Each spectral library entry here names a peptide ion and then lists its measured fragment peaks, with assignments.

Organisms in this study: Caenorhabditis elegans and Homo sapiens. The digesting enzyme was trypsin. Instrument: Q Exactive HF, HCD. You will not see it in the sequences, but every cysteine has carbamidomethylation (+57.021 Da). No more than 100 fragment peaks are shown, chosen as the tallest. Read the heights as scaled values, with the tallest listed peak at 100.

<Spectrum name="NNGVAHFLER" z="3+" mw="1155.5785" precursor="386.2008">
<x>86.097 110.072 564.315 351.190 175.119 380.193 129.102 87.056 209.106 417.245 120.081 204.135 84.081 147.113 199.181 281.124 545.306 130.087 464.251 267.108 658.392 184.072 181.109 323.135 367.197 136.076 772.408 249.098 701.376 304.162 157.134 232.629 98.024 88.040 192.077 157.097 172.071 211.145 166.061 185.128 657.403 195.040 345.177 493.277 212.067 356.169 362.180 306.109 358.212 487.298 210.049 587.356 586.365 264.097 369.189 207.113 551.283 167.045 536.317 183.149 186.124 544.315 329.191 244.165 285.132 143.118 227.175 345.840 403.696 416.260 436.241 201.124 229.093 215.140 251.149 412.211 223.155 112.087 228.134 185.092 289.687 158.091 233.165 197.129 226.118 318.144 142.061 560.325 664.363 236.104 170.058 287.134 156.077 504.746 266.120 374.850 221.103 543.316 423.235 513.268</x>
<intensity>100.0 53.6 46.8 34.3 29.3 26.7 26.2 24.1 23.5 21.7 20.7 20.1 16.2 16.2 16.1 16.1 12.7 12.5 12.4 11.9 11.1 11.0 10.8 10.6 10.5 10.1 10.0 10.0 10.0 9.9 9.7 8.6 8.3 8.1 7.5 7.4 6.8 6.6 6.0 6.0 5.8 5.8 5.8 5.6 5.4 5.3 5.2 5.1 5.0 5.0 4.9 4.8 4.8 4.8 4.7 4.6 4.5 4.4 4.4 4.3 4.1 3.9 3.9 3.9 3.8 3.7 3.6 3.5 3.5 3.5 3.4 3.3 3.3 3.2 3.2 3.2 3.2 3.2 3.1 3.1 3.1 3.1 3.0 2.9 2.9 2.8 2.7 2.7 2.6 2.6 2.6 2.5 2.5 2.5 2.5 2.4 2.4 2.4 2.4 2.3</intensity>
<label>"imm L/I" "imm H" "y4" "y5 2+" "y1" "parent-H2O 3+" "int(GV-CO)" "a1" "" "y3" "imm F" "" "" "" "" "" "" "" "" "" "" "" "" "" "" "" "y6" "" "y5" "y2" "" "" "" "" "" "int(GV)" "int(NG)" "" "" "" "" "" "" "" "b2-NH3" "int(AHF)" "" "" "" "" "" "" "" "" "" "" "" "" "" "" "" "" "" "" "" "" "" "" "" "" "y7 2+" "" "b2" "" "" "" "" "imm R-NH3" "int(GVA)" "" "" "y1-NH3" "" "" "" "" "" "" "" "" "" "y2-NH3" "" "" "" "" "" "" "" ""</label>
</Spectrum>
Confidence: secure

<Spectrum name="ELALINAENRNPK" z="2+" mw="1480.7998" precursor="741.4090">
<x>314.171 942.477 215.139 243.133 1055.554 175.119 296.161 244.165 925.453 147.113 129.103 620.341 427.256 709.345 584.828 110.072 329.191 828.432 1239.679 1168.656 876.441 528.283 120.081 1091.535 136.076 547.319 399.260 268.166 732.392 185.128 628.350 226.082 136.062 210.050 1038.531 197.129 244.093 299.062 761.417 1238.630 1004.500 646.385 664.329 409.245 757.400 391.128 152.057 130.087 345.224 225.124 216.098 201.124 102.056 185.165 381.249 312.174 157.134 112.051 226.155 199.180 311.172 812.392 927.464 471.742 676.883 373.120 258.144 227.177 723.873 212.103 732.882 1073.498 213.087 158.092 953.435 1092.513 169.097 298.212 699.317 1237.590 731.869 203.140 312.052 446.272 924.464 598.314 811.391 228.135 262.084 226.119 255.146 400.121 708.344 472.293 141.103 143.119 298.140 167.081 274.187 251.152</x>
<intensity>100.0 92.3 56.9 55.9 52.0 48.5 36.7 32.0 29.9 29.6 25.1 24.9 24.8 24.2 24.0 23.7 22.5 21.3 21.1 20.8 19.4 19.3 19.2 18.9 18.7 18.1 17.9 17.0 16.4 14.7 14.1 13.9 13.2 13.1 13.1 11.9 11.7 11.7 11.5 11.3 11.0 10.9 10.6 10.5 10.5 10.4 10.3 9.8 9.7 9.5 9.4 9.3 9.3 8.9 8.9 8.8 8.8 8.7 8.5 8.0 7.9 7.8 7.7 7.5 7.5 7.5 7.2 7.2 7.1 6.8 6.6 6.6 6.6 6.5 6.4 6.4 6.1 6.0 5.9 5.8 5.7 5.5 5.4 5.4 5.3 5.3 5.2 5.2 5.2 5.1 5.1 5.1 5.1 5.0 5.0 5.0 4.9 4.9 4.9 4.9</intensity>
<label>"b3" "y8" "a2" "b2" "y9" "" "b3-H2O" "y2" "y8-NH3" "y1" "y1-H2O" "y11 2+" "b4" "" "y10 2+" "" "" "y7" "y11" "y10" "" "y9 2+" "" "" "" "" "a4" "" "parent-H2O 2+" "int(LA)" "y5" "int(EN-H2O)" "" "" "y9-NH3" "" "int(EN)" "" "" "b11" "" "" "" "b4-H2O" "y6" "" "" "y1-NH3" "" "b2-H2O" "int(EN-CO)" "" "a1" "" "" "" "int(LA-CO)" "" "y2-H2O" "int(LI-CO)" "" "" "" "y8 2+" "y12 2+" "" "" "int(LI)" "" "int(NP)" "parent-NH3 2+" "" "" "" "" "" "" "int(LAL)" "" "" "" "" "" "" "y8-H2O" "" "y7-NH3" "int(IN)" "" "" "" "" "" "" "" "" "" "" "" ""</label>
</Spectrum>
Confidence: secure

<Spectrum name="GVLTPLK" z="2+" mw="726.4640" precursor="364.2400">
<x>129.102 86.097 357.250 72.081 157.097 502.299 147.113 199.181 183.149 211.144 175.119 571.383 458.297 615.383 70.066 260.196 553.369 183.112 215.139 373.255 187.144 130.086 294.181 473.293 257.160 136.076 468.284 312.192 84.081 339.240 414.274 227.176 199.109 255.145 472.291 274.188 484.293 120.081 210.061 185.165 440.288 209.092 171.113 501.317 243.134 242.187 204.134 272.172 158.091 229.118 181.098</x>
<intensity>100.0 58.2 40.9 21.1 17.9 17.1 16.0 14.4 9.3 9.2 8.9 8.3 8.2 8.0 6.4 6.4 5.6 5.2 4.8 4.6 4.1 4.0 3.8 3.8 3.3 3.3 2.9 2.8 2.7 2.1 2.1 2.1 1.7 1.7 1.7 1.5 1.5 1.5 1.5 1.5 1.4 1.4 1.4 1.3 1.2 1.2 1.2 1.1 1.1 1.1 1.0</intensity>
<label>"a2" "imm L/I" "y3" "imm V" "b2" "" "y1" "" "int(PL-CO)" "int(PL)" "" "y5" "y4" "" "imm P" "y2" "y5-H2O" "" "int(LT)" "" "int(LT-CO)" "y1-NH3" "int(LTP-H2O)" "" "" "" "b5" "int(LTP)" "imm K-NH3" "y3-H2O" "" "" "int(TP)" "" "" "" "" "" "" "" "y4-H2O" "" "int(TP-CO)" "" "" "a3" "" "" "" "" "int(TP-H2O)"</label>
</Spectrum>
Confidence: secure